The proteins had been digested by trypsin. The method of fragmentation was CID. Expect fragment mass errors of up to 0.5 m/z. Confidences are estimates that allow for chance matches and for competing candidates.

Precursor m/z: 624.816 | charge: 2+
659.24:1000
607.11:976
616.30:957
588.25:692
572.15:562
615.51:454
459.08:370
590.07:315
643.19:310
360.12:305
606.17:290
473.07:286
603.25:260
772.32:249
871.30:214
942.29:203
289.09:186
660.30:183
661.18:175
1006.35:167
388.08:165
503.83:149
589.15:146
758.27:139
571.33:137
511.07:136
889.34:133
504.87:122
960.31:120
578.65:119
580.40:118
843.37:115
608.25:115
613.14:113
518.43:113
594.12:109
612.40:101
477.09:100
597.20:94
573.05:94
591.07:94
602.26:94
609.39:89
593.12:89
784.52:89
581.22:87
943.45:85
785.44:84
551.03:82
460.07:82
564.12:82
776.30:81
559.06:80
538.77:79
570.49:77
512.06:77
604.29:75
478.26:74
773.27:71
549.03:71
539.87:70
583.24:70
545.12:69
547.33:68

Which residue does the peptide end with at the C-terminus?
It is arginine (R).

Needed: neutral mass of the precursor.
1247.617 Da; that is (m/z − 1.00728) times 2.

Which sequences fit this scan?
EIM[Dioxidation]ALADLANR 0.90

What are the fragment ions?
289.09 y2 | 360.12 y3 | 388.08 b3-H2O | 459.08 b4-H2O | 460.07 b4-H2O iso1 | 473.07 y4 | 477.09 b4 | 503.83 y9²⁺ | 572.15 b5-H2O | 573.05 b5-H2O iso1 | 588.25 y5 | 589.15 y5 iso1 | 590.07 b5 | 591.07 b5 iso1 | 615.51 prec-H2O²⁺ | 643.19 b6-H2O | 659.24 y6 | 660.30 y6 iso1 | 758.27 b7-H2O | 772.32 y7 | 773.27 y7 iso1 | 776.30 b7 | 843.37 y8 | 871.30 b8-H2O | 889.34 b8 | 942.29 b9-H2O | 943.45 b9-H2O iso1 | 960.31 b9 | 1006.35 y9

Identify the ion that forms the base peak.
For m/z 659.24, the assignment is y6: the last 6 residues (ADLANR), charge 1+.

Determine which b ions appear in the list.
b4, b5, b7, b8 and b9.

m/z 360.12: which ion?
m/z 360.12, ion y3, the last 3 residues (ANR), charge 1+.

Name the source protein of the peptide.
Methionine--tRNA ligase (metG, Q8X7E7), residues 444 to 454.